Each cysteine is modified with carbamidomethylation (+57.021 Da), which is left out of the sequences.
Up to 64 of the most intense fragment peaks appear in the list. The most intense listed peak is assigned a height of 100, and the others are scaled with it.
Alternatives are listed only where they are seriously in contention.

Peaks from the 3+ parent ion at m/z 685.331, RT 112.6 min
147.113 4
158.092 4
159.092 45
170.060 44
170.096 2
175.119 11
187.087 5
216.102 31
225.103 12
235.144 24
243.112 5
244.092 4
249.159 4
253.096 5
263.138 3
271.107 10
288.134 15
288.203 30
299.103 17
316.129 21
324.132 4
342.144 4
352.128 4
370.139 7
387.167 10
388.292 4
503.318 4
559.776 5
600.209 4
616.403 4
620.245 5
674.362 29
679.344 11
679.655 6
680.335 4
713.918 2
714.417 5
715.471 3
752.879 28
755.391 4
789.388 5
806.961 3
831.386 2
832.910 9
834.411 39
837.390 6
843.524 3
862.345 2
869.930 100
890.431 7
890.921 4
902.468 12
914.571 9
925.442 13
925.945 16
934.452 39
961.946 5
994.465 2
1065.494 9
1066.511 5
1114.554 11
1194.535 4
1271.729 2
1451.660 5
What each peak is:
mz,ion
175.119,y1
288.203,y2
674.362,y5
789.388,y6
902.468,y7
1114.554,y9
679.344,y11++
752.879,y12++
834.411,y13++
869.930,y14++
934.452,y15++
316.129,b2
387.167,b3
1451.660,b12
158.092,y1-NH3
925.442,y15-H2O++
925.945,y15-NH3++
288.134,a2
679.655,parent-NH3+++
159.092,Imm-W
Likeliest peptide: WEAYFSRPDIDAWELR
Confidence in the match: near certain, 99%
Elemental formula: C96H132N24O27
Matched intensity: 60%
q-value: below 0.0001
Taxon: Nematostella vectensis
Neutral mass: 2052.971 Da

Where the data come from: The analysed material came from Nematostella vectensis. Protease: trypsin. Mass spectrometer Q Exactive, fragmentation HCD.